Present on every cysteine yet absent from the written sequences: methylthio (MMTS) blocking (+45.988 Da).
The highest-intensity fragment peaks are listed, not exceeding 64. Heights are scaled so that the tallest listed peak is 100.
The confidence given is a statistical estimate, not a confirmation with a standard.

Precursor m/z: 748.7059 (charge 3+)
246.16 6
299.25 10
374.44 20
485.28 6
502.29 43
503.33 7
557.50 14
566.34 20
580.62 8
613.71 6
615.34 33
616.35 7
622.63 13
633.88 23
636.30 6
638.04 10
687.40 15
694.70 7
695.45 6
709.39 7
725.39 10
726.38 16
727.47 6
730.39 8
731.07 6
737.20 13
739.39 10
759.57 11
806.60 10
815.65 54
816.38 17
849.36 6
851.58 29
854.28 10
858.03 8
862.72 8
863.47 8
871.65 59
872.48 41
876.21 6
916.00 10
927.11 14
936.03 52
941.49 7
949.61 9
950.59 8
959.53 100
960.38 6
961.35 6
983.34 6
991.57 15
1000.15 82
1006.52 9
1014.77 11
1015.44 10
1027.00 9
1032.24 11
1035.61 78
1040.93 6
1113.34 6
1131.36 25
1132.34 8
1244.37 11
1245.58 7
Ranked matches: {"TNMEDDRVAVLEQQLQQAR": "near certain"}
Mods: none
Formula: C91H154N30O34S
Intensity explained: 57%
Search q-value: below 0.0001
Neutral mass: 2243.096 Da
Order not fixed by the main ion series: T1-N2, E4-A9
Annotated peaks: 246.16 y2; 502.29 y4; 615.34 y5; 949.61 y16^2+; 1014.77 y17^2+; 1032.24 b9; 1131.36 b10; 566.34 b10^2+; 1244.37 b11; 622.63 b11^2+; 687.40 b12^2+; 815.65 b14^2+; 936.03 b16^2+; 1000.15 b17^2+; 1035.61 b18^2+; 485.28 y4-NH3; 725.39 y6-H2O; 726.38 y6-NH3; 854.28 y7-NH3; 983.34 y8-NH3; 613.71 b11-H2O^2+; 927.11 b16-H2O^2+; 557.50 y9^2+ or b10-H2O^2+; 871.65 b15^2+ or y7; 503.33 y4 13C; 616.35 y5 13C; 727.47 y6-NH3 13C; 1132.34 b10 13C

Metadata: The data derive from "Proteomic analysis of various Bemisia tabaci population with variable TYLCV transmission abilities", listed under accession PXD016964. Sampled organism(s): Bemisia tabaci. Conditions of this sample: material: whole adult insects; medium: cotton seedlings. Proteolysis was carried out with trypsin. Acquired on LTQ Orbitrap Velos. Fragments were measured at unit resolution, so match them within 0.5 m/z.